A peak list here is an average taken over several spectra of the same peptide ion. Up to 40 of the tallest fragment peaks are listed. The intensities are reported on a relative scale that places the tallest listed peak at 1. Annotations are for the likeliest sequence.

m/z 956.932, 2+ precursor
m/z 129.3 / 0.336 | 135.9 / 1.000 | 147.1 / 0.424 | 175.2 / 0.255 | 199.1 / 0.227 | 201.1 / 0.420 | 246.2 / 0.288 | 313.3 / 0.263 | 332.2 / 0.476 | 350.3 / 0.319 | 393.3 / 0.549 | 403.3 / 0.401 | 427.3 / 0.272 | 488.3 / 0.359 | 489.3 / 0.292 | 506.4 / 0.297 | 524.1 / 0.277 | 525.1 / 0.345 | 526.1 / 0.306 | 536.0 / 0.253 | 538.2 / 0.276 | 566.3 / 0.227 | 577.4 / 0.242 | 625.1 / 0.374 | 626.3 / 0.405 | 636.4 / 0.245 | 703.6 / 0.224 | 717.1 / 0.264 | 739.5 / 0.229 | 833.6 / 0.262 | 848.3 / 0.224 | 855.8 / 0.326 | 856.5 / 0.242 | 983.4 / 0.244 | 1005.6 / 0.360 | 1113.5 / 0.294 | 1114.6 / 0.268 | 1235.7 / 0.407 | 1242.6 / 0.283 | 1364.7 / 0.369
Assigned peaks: Imm-Y at 135.9 | y(1) at 147.1 | y(2) at 246.2 | b(3)-NH3 at 332.2 | y(3) at 393.3 | b(4)-NH3 at 403.3 | y(4)-H2O at 488.3 | y(4) at 506.4 | y(5) at 577.4 | y(8) at 833.6 | y(10) at 1005.6 | y(12) at 1235.7 | y(13) at 1364.7
Peptide call: QGYAEEDDGDANAAIFVK
P(correct): 99%
Modifications: none
Monoisotopic mass: 1911.8487 Da
Backbone bonds with an ion: 9 of 17
Residues the ladder does not order: Q1-E5, G9-D10, A11-A13

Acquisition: Sample species: Zea mays. Fragmentation used: HCD. The fragment scans are low resolution (about ±0.5 m/z).